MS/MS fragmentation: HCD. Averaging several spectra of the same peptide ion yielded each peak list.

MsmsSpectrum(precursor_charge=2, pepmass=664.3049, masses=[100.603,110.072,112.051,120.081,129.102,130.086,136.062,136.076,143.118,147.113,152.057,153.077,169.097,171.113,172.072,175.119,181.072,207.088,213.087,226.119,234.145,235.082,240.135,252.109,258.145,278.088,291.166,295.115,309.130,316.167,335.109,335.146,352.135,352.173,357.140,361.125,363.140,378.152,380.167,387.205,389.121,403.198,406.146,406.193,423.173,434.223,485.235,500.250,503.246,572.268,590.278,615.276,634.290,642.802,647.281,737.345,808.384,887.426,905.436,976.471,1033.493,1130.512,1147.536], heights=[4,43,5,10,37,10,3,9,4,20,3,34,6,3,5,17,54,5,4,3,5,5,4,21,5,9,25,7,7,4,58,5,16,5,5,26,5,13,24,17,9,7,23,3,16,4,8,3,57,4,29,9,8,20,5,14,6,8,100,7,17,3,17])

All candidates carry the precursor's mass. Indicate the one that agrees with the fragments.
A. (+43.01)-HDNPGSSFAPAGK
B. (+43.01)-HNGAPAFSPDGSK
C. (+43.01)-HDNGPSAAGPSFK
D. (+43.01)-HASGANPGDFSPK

B, (+43.01)-HNGAPAFSPDGSK.

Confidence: very strong
Ions assigned:
110.072 immonium H
120.081 immonium F
129.102 y1-H2O
130.086 y1-NH3
147.113 y1
153.077 a1
169.097 internal-AP
172.072 internal-NG
181.072 b1
213.087 internal-PD
226.119 internal-GAP
234.145 y2
240.135 internal-APA
278.088 b2-NH3
291.166 y3
295.115 b2
316.167 internal-PAF
335.109 b3-NH3
352.135 b3
357.140 internal-SPDG
387.205 internal-APAF
403.198 internal-PAFS
406.146 b4-NH3
406.193 y4
423.173 b4
485.235 y5-H2O
500.250 internal-PAFSP
503.246 y5
572.268 y6-H2O
590.278 y6
615.276 internal-PAFSPD
737.345 y7
808.384 y8
887.426 y9-H2O
905.436 y9
976.471 y10
1033.493 y11
1130.512 y12-NH3
1147.536 y12